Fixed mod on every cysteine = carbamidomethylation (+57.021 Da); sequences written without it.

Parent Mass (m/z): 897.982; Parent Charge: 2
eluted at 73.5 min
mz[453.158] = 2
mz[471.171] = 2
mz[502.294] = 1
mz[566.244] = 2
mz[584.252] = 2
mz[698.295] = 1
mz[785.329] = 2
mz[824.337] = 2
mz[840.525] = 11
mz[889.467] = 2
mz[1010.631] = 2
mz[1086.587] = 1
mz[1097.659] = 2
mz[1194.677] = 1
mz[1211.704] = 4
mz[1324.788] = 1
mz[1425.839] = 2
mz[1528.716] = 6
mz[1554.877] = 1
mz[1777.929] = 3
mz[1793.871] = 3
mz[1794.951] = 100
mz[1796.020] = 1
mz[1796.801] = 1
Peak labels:
* 502.294 = y4
* 840.525 = y7 +PIK
* 1010.631 = y9 +GI
* 1097.659 = y10 +S
* 1211.704 = y11 +N
* 1324.788 = y12 +L
* 1425.839 = y13 +T
* 1554.877 = y14 +E
* 471.171 = b4
* 584.252 = b5 +L
* 698.295 = b6 +N
* 785.329 = b7 +S
* 1194.677 = y11-NH3
* 453.158 = b4-H2O
* 566.244 = b5-H2O
* 824.337 = b8-H2O
* 889.467 = precursor-NH3++
* 1794.951 = precursor
Proposed peptide: (pyro)-QEETLNSGIPIKDLVR
Probability correct: 99%
Mods: cyclisation to pyroglutamate on the N-terminus; Calculated mass: 1793.9523 Da; Explained intensity: 90%; Cleavages seen: 8 of 15; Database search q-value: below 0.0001; Observed mass: 1793.949 Da; Residues the ladder does not order: Q1-E2, G8-I9, P10-K12, D13-R16

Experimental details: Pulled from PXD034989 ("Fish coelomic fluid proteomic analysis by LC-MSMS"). The proteins underwent trypsin digestion. The data come from timsTOF Pro.